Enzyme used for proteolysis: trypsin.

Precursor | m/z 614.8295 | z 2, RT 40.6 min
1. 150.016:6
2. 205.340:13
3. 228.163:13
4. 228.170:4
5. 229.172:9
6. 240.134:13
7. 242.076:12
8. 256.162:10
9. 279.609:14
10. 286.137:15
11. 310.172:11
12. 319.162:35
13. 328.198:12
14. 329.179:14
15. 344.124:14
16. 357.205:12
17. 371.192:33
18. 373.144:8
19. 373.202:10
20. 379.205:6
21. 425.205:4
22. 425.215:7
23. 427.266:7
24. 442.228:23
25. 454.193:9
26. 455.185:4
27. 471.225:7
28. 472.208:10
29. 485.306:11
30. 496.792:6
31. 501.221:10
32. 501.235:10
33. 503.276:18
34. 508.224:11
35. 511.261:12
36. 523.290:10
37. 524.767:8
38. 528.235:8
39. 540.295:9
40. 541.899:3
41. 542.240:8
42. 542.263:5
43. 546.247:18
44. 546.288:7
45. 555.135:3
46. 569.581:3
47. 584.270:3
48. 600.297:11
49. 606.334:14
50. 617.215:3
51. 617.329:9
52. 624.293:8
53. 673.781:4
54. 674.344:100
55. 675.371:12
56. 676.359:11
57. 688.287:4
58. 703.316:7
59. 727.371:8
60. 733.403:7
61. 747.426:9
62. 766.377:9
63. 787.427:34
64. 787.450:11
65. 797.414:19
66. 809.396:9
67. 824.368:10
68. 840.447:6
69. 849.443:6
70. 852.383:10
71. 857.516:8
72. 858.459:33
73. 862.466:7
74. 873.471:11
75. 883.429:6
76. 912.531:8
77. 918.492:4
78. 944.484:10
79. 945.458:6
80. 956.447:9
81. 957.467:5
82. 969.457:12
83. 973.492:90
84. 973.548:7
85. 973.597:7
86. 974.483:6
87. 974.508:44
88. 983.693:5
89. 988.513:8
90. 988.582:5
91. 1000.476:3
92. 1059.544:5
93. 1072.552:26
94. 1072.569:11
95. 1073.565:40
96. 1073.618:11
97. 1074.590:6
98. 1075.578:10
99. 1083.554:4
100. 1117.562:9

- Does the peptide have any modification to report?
  Yes, the peptide has carbamidomethylation on the N-terminus.

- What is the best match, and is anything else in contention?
  (cam)-VVDALGNAIDGK
Confidence in the match: probable, 85%
Also possible: nothing close

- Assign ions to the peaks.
  674.344 -> y7+, 973.492 -> y10+, 319.162 -> y3+, 787.427 -> y8+, 371.192 -> b3+, 858.459 -> y9+, 442.228 -> b4+, 797.414 -> b8+, 503.276 -> y5+, 286.137 -> internal VDA, 1072.569 -> y11+, 600.297 -> y6-NH3+, 256.162 -> b2+, 617.329 -> y6+, 840.447 -> y9-H2O+, 228.170 -> a2+

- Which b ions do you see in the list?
  b2, b3, b4 and b8.